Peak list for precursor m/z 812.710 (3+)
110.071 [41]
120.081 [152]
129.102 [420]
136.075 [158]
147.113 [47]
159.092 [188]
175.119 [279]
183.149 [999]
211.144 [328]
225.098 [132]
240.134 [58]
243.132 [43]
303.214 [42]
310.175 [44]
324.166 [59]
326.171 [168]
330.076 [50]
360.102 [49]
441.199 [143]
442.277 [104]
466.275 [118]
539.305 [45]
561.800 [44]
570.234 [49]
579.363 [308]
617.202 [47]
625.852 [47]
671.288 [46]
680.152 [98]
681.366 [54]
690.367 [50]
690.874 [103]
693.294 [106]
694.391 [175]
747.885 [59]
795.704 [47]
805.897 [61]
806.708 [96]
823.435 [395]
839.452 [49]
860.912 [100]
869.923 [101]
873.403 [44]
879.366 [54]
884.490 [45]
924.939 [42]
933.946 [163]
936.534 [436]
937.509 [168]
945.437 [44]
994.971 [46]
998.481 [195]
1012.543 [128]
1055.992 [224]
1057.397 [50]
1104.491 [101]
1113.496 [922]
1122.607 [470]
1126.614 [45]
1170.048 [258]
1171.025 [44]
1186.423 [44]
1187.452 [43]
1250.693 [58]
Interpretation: PIDDEEQDDEKWLEDIYKR
Estimated probability: 0.99
Modifications: none
Theoretical neutral mass: 2435.1129 Da
Intensity explained: 69%
Protein: Uronyl 2-sulfotransferase (UST, Q9Y2C2)
Taxon: Homo sapiens
Observed mass: 2435.108 Da
Order not shown by the fragments: E6-D8, W12-L13
Assignments:
* 136.075 = imm Y
* 159.092 = imm W
* 175.119 = y1
* 183.149 = a2
* 211.144 = b2
* 243.132 = LE internal
* 303.214 = y2
* 326.171 = b3
* 360.102 = DDE internal
* 441.199 = b4
* 466.275 = y3
* 561.800 = y8++
* 570.234 = b5
* 579.363 = y4
* 625.852 = y9++
* 681.366 = y10-H2O++
* 690.367 = y10++
* 694.391 = y5
* 747.885 = y11++
* 806.708 = prec-H2O+++
* 823.435 = y6
* 860.912 = y13-NH3++
* 924.939 = y14-H2O++
* 933.946 = y14++
* 998.481 = y15++
* 1055.992 = y16++
* 1057.397 = b9
* 1104.491 = y17-H2O++
* 1113.496 = y17++
* 1122.607 = y8
* 1170.048 = y18++
* 1186.423 = b10
* 1250.693 = y9

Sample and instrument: Sample origin: Homo sapiens. The fragmentation method was HCD.